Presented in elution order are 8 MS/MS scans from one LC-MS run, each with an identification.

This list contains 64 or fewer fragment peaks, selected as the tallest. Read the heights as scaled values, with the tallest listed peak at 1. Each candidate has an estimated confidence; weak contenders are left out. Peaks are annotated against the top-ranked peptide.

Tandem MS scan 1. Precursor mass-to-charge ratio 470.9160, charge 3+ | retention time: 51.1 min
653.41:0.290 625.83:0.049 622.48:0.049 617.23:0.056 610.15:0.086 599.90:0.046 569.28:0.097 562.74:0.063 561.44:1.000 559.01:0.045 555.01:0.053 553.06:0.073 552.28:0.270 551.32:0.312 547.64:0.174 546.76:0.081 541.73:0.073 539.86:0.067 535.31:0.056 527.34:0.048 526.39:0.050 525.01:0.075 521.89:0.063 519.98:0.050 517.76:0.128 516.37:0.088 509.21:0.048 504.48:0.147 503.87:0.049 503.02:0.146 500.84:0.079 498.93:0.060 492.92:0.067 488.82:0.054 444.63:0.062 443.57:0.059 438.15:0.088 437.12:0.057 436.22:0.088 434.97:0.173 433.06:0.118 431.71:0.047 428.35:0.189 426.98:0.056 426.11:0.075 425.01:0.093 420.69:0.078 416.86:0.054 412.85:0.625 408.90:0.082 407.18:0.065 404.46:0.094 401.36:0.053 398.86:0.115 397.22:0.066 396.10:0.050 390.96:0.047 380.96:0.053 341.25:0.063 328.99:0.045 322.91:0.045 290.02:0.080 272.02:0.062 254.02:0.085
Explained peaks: {"412.85": "b7²⁺", "517.76": "b9²⁺", "561.44": "b10²⁺", "653.41": "b12²⁺", "436.22": "b12³⁺"}
Rank 1: DKRNNPVPISPSS
Probability: 90%
Alternative assignments: none
Mods: none
Calculated mass: 1409.7263 Da
Precursor error: -0.1 ppm
Cleavages seen: 4 of 12

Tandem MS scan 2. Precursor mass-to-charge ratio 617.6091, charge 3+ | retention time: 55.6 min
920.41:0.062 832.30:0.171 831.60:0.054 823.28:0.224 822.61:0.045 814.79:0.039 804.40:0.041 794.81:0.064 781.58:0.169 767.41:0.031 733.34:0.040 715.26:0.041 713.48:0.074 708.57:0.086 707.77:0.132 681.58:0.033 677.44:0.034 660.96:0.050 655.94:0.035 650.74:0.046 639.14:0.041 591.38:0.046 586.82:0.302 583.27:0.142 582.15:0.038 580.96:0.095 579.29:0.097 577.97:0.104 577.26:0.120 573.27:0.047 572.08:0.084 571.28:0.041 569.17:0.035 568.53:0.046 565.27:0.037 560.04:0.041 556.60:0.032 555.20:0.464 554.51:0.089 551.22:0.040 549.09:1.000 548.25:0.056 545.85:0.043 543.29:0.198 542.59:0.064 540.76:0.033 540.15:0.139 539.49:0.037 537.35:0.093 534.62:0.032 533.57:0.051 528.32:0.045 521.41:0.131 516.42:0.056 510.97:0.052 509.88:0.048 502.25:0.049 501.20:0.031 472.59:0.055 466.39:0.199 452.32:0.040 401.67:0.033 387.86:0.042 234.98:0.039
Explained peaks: {"920.41": "y9", "794.81": "y14²⁺", "579.29": "y15³⁺", "551.22": "b4", "466.39": "b7²⁺", "509.88": "b8²⁺", "707.77": "b12²⁺", "781.58": "b13²⁺", "521.41": "b13³⁺", "832.30": "b14²⁺", "555.20": "b14³⁺", "549.09": "b14-H2O³⁺", "586.82": "b15-H2O³⁺", "823.28": "b14-H2O²⁺ or b14-NH3²⁺"}
Rank 1: DFC(+57.02)KNHESTTGHFTIG
Probability: 99%
Alternative assignments: none
Mods: carbamidomethylation on C3
Calculated mass: 1849.8053 Da
Precursor error: +0.1 ppm
Cleavages seen: 8 of 15

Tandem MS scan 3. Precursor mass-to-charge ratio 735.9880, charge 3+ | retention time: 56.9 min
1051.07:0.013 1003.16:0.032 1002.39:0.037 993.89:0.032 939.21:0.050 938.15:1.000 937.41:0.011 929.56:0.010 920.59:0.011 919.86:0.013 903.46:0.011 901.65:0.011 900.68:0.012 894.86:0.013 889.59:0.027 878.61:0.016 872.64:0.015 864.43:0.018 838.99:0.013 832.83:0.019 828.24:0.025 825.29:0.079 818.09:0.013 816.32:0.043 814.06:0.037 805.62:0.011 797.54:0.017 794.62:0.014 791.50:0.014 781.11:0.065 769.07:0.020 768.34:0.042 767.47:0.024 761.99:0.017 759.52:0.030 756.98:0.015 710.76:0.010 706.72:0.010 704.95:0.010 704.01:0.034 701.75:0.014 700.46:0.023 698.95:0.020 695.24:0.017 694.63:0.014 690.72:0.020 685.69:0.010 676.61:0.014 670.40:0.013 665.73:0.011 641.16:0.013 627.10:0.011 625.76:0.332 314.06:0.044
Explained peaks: {"704.01": "y12²⁺", "768.34": "y13²⁺", "889.59": "y15²⁺", "938.15": "y16²⁺", "625.76": "y16³⁺", "759.52": "y13-H2O²⁺", "314.06": "b3-H2O"}
Rank 1: DSEPELEEEEEVGSNEKKE
Probability: 90%
Alternative assignments: none
Mods: none
Calculated mass: 2204.9445 Da
Precursor error: -1.0 ppm
Cleavages seen: 4 of 18

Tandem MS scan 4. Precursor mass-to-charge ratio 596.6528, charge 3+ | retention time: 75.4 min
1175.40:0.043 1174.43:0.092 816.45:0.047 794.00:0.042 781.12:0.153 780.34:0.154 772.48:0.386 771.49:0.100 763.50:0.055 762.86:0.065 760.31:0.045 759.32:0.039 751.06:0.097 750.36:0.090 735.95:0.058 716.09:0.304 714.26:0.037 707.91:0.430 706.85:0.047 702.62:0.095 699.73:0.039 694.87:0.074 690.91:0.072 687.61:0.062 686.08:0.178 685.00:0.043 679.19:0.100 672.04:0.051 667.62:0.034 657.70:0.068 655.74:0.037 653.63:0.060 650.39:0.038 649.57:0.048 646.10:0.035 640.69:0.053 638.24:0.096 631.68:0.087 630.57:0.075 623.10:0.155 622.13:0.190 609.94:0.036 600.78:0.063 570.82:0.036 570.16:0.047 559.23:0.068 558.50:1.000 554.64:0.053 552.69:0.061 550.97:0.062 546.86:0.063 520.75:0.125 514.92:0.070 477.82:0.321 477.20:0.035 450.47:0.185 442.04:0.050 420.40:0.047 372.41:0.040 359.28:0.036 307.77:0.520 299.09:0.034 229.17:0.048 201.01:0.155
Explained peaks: {"359.28": "y3", "307.77": "y5²⁺", "450.47": "y7²⁺", "687.61": "y11²⁺", "716.09": "y12²⁺", "477.82": "y12³⁺", "780.34": "y13²⁺", "520.75": "y13³⁺", "558.50": "y14³⁺", "229.17": "b2", "760.31": "b7", "1174.43": "b10", "751.06": "b13²⁺", "622.13": "y10-H2O²⁺", "771.49": "y13-H2O²⁺", "201.01": "a2", "1175.40": "b10 M+1"}
Rank 1: DLEGLTMEREVRALR
Probability: 99%
Alternative assignments: none
Mods: none
Calculated mass: 1786.9360 Da
Precursor error: +0.3 ppm
Cleavages seen: 9 of 14

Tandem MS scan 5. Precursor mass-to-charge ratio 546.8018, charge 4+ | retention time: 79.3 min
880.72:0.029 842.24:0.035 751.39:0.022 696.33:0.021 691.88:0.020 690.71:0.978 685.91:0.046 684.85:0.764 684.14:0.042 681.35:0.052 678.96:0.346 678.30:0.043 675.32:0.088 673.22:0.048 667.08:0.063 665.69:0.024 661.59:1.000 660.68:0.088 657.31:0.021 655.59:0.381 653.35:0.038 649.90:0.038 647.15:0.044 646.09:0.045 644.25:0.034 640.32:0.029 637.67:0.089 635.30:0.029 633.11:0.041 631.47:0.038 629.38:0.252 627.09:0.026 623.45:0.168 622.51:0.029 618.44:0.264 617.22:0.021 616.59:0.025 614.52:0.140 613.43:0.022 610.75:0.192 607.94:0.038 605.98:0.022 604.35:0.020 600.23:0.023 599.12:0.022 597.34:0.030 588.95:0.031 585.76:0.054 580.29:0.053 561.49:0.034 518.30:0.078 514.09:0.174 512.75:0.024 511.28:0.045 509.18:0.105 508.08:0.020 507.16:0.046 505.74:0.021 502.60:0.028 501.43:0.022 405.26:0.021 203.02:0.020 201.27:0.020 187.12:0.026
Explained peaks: {"203.02": "y2", "588.95": "y10²⁺", "187.12": "b2", "696.33": "b7", "623.45": "b17³⁺", "661.59": "b18³⁺", "690.71": "y19³⁺ or b19³⁺"}
Rank 1: DAANRPALAKLLRYNSLNSP
Probability: 99%
Alternative assignments: none
Mods: none
Calculated mass: 2183.1811 Da
Precursor error: -1.4 ppm
Cleavages seen: 5 of 19

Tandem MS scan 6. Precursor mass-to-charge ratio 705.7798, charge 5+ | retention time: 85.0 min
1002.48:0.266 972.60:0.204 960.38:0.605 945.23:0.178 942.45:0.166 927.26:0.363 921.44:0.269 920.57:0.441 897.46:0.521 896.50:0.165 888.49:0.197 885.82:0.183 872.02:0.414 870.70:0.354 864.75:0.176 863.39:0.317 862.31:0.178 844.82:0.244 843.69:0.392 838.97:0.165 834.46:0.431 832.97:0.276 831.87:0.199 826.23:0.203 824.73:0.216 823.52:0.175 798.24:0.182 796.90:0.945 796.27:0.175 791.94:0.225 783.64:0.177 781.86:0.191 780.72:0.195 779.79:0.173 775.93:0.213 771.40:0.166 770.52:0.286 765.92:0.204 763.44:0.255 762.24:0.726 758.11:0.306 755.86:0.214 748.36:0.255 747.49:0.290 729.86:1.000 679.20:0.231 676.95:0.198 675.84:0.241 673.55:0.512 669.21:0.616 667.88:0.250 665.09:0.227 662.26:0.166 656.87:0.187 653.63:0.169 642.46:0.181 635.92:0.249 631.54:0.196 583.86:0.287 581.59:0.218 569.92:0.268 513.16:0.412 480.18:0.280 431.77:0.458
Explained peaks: {"669.21": "y5", "770.52": "y6", "762.24": "y14²⁺", "843.69": "y15²⁺", "480.18": "b4", "747.49": "b7", "431.77": "b8²⁺", "569.92": "b10²⁺", "920.57": "b17²⁺", "834.46": "y23³⁺ or a8", "771.40": "y6 M+1"}
Rank 1: DRAHPAVDYLFGRAGNVYVGGKLQAVTPIRHF
Probability: 90%
Alternative assignments: none
Mods: none
Calculated mass: 3523.8589 Da
Precursor error: +1.0 ppm
Cleavages seen: 8 of 31

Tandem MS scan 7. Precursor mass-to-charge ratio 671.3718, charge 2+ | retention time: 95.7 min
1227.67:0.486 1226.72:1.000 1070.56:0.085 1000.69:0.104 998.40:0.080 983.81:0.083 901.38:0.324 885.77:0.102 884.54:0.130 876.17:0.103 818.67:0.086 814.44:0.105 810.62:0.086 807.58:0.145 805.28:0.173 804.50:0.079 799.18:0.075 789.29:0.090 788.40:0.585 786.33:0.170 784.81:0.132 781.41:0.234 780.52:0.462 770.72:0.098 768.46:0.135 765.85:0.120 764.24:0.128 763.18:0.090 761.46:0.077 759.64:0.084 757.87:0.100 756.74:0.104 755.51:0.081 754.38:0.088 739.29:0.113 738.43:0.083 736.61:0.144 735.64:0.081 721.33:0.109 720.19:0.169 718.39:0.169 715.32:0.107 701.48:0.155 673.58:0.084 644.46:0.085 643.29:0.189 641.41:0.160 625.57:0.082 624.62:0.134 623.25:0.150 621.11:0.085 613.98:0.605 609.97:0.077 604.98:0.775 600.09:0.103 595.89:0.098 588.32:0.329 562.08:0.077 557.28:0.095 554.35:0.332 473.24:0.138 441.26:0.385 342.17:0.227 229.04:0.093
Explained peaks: {"473.24": "y4", "588.32": "y5", "701.48": "y6", "788.40": "y7", "901.38": "y8", "1000.69": "y9", "557.28": "y10²⁺", "1226.72": "y11", "229.04": "b2", "342.17": "b3", "441.26": "b4", "554.35": "b5", "641.41": "b6", "754.38": "b7", "1070.56": "b10", "604.98": "y11-H2O²⁺ or b11-H2O²⁺", "613.98": "y11²⁺ or b11²⁺", "789.29": "y7 M+1", "1227.67": "y11 M+1"}
Rank 1: DILVLSIDNSRP
Probability: 98%
Alternative assignments: none
Mods: none
Calculated mass: 1340.7300 Da
Precursor error: -0.7 ppm
Cleavages seen: 9 of 11

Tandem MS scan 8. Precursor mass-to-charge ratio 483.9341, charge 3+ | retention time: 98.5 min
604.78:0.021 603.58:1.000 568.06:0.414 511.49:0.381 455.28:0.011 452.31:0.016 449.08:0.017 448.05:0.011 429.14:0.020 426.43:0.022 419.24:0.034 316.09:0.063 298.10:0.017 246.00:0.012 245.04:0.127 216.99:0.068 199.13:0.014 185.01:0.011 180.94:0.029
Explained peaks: {"511.49": "y8²⁺", "568.06": "y9²⁺", "603.58": "y10²⁺", "245.04": "b2", "316.09": "b3", "216.99": "a2"}
Rank 1: DEALAVYMLRRL
Probability: 90%
Alternative assignments: none
Mods: none
Calculated mass: 1448.7810 Da
Precursor error: -0.3 ppm
Cleavages seen: 3 of 11

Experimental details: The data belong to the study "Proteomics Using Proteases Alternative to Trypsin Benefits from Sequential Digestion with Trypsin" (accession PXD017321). Organism(s): Schizosaccharomyces pombe OY26. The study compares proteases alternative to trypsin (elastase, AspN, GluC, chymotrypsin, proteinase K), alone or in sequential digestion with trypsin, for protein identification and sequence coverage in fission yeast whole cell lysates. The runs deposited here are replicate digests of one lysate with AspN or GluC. Recorded for this sample: strain: oy26; material: whole cell lysate; extract: in-gel digest with AspN. Protease used: Asp-N. Which instrument and fragmentation? LTQ Orbitrap Elite and CID. Fragment tolerance: 0.5 m/z.